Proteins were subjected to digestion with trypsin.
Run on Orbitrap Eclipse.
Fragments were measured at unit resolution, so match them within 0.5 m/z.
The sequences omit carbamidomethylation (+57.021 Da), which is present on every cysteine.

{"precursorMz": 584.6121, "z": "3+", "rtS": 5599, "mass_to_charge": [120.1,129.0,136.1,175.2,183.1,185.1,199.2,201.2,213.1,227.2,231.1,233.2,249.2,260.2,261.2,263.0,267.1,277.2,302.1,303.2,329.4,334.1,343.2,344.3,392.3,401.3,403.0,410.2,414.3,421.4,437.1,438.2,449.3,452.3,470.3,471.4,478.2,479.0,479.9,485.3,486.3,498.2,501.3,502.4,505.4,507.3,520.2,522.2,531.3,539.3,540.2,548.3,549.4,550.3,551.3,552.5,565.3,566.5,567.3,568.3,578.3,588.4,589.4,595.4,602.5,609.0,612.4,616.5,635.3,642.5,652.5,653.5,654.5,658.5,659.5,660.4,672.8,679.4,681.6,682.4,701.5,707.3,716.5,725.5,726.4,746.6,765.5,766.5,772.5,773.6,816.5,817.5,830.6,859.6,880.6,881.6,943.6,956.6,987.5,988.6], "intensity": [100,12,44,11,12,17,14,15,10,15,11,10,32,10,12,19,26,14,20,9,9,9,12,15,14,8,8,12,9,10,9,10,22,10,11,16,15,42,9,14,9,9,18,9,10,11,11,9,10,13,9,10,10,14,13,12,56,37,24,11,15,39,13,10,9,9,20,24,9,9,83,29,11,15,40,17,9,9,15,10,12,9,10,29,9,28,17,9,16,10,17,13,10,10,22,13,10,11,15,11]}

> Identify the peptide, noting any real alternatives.
YLDDAFFDLSSAM(+15.99)LK
ID confidence: 99%

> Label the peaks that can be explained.
120.1 -> imm. F, 136.1 -> imm. Y, 249.2 -> a2, 260.2 -> y2, 277.2 -> b2, 392.3 -> b3, 507.3 -> b4, 565.3 -> y5, 578.3 -> b5, 652.5 -> y6, 653.5 -> y6 isotope, 725.5 -> b6, 726.4 -> b6 isotope, 765.5 -> y7, 766.5 -> y7 isotope, 880.6 -> y8, 881.6 -> y8 isotope, 987.5 -> b8, 988.6 -> b8 isotope

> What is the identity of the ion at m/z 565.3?
The signal at m/z 565.3 corresponds to y5, namely the last 5 residues (SAMLK), charge 1+.

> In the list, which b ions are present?
b2, b3, b4, b5, b6 and b8.